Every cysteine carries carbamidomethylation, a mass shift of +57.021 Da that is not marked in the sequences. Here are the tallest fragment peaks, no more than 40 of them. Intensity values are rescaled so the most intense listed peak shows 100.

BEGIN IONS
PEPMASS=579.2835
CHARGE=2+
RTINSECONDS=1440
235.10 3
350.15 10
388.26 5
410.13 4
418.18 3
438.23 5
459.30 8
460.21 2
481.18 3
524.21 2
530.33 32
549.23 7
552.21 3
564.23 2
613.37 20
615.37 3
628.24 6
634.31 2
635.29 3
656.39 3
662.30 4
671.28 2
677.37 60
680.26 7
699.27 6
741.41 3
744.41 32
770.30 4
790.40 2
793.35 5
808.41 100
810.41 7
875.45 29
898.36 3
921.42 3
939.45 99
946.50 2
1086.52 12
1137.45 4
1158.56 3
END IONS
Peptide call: AFMMM(ox)AAQIK (prob. 99%)
Chemical formula: C50H84N12O13S3
Calculated mass: 1156.5443 Da
Mass error: +7.0 ppm
Share of listed intensity explained: 85%
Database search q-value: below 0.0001
Ions assigned:
- y7+, 808.41
- y8+, 939.45
- y6+, 677.37
- y5+, 530.33
- y7-CH4SO+, 744.41
- y8-CH4SO+, 875.45
- y6-CH4SO+, 613.37
- y9+, 1086.52
- b3+, 350.15
- y4+, 459.30
- b5+, 628.24
- b6+, 699.27
- y3+, 388.26
- b7+, 770.30
- int(MMM(ox)), 410.13
- int(M(ox)AAQ), 418.18
- b8+, 898.36
- b5-CH4SO+, 564.23

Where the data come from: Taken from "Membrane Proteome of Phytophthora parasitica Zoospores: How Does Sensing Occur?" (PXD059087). The sample was obtained from Phytophthora nicotianae. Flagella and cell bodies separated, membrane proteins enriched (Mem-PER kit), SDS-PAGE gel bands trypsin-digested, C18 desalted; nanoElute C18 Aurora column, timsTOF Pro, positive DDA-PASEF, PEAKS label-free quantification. Sample details: material: zoospore flagella membrane fraction; time: zoospore stage; medium: V8 liquid medium, then 2% water agar for 7 days, zoospores released in water; extract: membrane-enriched (Mem-PER), SDS-PAGE gel band in-gel tryptic digest. The proteins were cleaved with trypsin. Measured on timsTOF Pro.